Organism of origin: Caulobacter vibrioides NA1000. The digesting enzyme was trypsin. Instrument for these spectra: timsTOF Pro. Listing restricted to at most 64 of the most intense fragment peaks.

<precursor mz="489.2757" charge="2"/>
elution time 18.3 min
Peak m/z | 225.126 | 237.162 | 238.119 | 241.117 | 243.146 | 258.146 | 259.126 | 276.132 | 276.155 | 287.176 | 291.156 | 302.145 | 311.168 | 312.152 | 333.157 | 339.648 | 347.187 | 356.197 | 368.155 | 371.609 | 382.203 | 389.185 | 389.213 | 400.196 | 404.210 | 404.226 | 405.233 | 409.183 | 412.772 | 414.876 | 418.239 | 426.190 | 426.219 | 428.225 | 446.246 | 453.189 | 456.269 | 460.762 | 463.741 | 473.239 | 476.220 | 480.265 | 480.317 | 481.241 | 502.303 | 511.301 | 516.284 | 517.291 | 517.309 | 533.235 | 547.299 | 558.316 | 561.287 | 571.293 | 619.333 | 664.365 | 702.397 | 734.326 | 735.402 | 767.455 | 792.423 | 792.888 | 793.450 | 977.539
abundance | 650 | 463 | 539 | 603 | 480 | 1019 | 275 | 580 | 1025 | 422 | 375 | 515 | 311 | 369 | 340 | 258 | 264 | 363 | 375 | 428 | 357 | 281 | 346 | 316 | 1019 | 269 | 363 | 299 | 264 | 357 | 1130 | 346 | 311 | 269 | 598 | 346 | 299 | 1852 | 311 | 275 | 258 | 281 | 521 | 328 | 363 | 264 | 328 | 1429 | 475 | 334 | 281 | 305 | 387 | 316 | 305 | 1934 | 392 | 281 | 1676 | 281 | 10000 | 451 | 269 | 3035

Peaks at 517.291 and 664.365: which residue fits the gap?
The difference is 147.074, which corresponds to phenylalanine (F), residue mass 147.068.

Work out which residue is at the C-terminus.
Lysine, i.e. K.

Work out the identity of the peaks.
243.146 is b3, 258.146 is y2-H2O, 259.126 is y2-NH3, 276.132 is GAF internal, 276.155 is y2, 347.187 is y3, 404.210 is y4, 404.226 is KGAF internal, 460.762 is y9^2, 480.265 is precursor-H2O^2, 517.291 is y5, 664.365 is y6, 702.397 is b8, 735.402 is y7, 792.423 is y8, 977.539 is precursor

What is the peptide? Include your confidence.
GKGAFLGAEK, almost certain